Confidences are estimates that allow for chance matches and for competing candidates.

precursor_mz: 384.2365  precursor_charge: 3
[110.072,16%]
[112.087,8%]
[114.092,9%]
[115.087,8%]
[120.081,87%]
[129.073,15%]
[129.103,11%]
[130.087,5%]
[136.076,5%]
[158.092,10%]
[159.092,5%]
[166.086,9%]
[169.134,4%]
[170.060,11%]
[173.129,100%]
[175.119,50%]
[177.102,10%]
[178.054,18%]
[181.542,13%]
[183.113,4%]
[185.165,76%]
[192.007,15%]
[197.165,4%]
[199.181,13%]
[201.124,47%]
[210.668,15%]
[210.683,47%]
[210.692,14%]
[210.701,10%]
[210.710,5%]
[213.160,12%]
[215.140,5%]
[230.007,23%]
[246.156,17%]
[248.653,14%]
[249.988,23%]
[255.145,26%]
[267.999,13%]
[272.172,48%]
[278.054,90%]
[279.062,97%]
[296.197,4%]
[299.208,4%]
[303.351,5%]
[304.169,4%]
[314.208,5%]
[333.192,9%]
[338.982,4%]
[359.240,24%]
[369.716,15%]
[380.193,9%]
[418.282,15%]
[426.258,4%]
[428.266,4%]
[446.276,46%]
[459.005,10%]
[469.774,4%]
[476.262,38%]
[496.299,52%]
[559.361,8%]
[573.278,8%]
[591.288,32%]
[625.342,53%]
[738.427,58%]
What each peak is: a2 (185.17), y6 (738.43), y5 (625.34), y4 (496.30), y1 (175.12), y3 (359.24), y2 (246.16), imm. H (110.07), y6^2 (369.72), y4^2 (248.65), b2 (213.16), y1-NH3 (158.09), internal-LEH (380.19), imm. R-NH3 (112.09), internal-LSL (314.21), y8^2 (469.77), internal-LSL-H2O (296.20), y7^2 (426.26), y5-H2O^2 (304.17)
Assignment: VLSLLEHLAR
How sure: 0.99
PTMs: none
Calculated mass: 1149.6870 Da
Precursor mass error: +0.6 ppm
Bond coverage: 8 of 9
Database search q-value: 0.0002
Measured neutral mass: 1149.688 Da

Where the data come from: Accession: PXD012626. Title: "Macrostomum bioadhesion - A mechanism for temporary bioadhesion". In terms of species, the sample is from Macrostomum lignano. Digestion protease: trypsin. Instrument = Q Exactive; fragmentation = HCD.